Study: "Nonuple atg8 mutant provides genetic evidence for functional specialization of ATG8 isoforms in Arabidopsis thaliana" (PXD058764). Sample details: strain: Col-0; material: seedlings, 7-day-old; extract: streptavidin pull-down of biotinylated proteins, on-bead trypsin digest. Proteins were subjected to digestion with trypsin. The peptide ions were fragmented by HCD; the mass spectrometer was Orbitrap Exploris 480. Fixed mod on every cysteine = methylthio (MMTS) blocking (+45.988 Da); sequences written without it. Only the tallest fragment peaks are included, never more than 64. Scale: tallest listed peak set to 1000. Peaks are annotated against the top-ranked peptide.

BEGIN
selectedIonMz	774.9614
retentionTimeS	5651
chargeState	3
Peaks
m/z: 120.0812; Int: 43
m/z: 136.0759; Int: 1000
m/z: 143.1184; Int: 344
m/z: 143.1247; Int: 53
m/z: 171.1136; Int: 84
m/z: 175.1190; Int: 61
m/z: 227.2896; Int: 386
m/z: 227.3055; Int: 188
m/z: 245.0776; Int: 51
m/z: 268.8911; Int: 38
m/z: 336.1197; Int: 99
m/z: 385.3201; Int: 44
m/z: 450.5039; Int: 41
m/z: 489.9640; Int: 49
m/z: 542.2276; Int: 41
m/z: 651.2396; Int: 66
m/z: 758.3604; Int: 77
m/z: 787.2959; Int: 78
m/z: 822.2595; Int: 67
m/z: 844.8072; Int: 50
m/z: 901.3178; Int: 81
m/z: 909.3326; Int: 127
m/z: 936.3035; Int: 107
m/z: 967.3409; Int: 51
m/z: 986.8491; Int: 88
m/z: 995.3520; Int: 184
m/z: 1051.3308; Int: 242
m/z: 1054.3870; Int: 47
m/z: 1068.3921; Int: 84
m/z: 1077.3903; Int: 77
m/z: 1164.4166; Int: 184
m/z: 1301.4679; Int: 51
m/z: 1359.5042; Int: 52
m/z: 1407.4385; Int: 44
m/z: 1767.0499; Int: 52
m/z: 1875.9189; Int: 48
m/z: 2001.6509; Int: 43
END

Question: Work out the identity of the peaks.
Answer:
- y1 +R, 175.12
- y4 +CFA, 542.23
- y6 +MC, 822.26
- y7 +N, 936.30
- y8 +D, 1051.33
- y9 +I, 1164.42
- y10 +H, 1301.47
- y10^2+, 651.24
- y13^2+ +TNG, 787.30
- y14^2+ +D, 844.81
- y15^2+ +E, 909.33
- y17^2+ +GD, 995.35
- b2 +GL, 171.11
- y17-NH3^2+, 986.85
- a2, 143.12
- DE internal, 245.08
- YGD internal, 336.12
- F immonium, 120.08
- Y immonium, 136.08

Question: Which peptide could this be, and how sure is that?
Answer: GLYGDEDTNGHIDNMCCFAR
Probability: 99%

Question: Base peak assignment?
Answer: What appears at m/z 136.0759 is Y immonium, namely the immonium ion of tyrosine.

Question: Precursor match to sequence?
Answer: From the calculated m/z, 774.9617, an error of -0.4 ppm follows.

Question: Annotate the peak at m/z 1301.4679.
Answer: That's y10 at m/z 1301.4679, in other words the last 10 residues (HIDNMCCFAR), charge 1+.

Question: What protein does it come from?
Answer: Agmatine deiminase (AIH, Q8GWW7), residues 214 to 233; the same sequence is also encoded elsewhere (other genes: 3).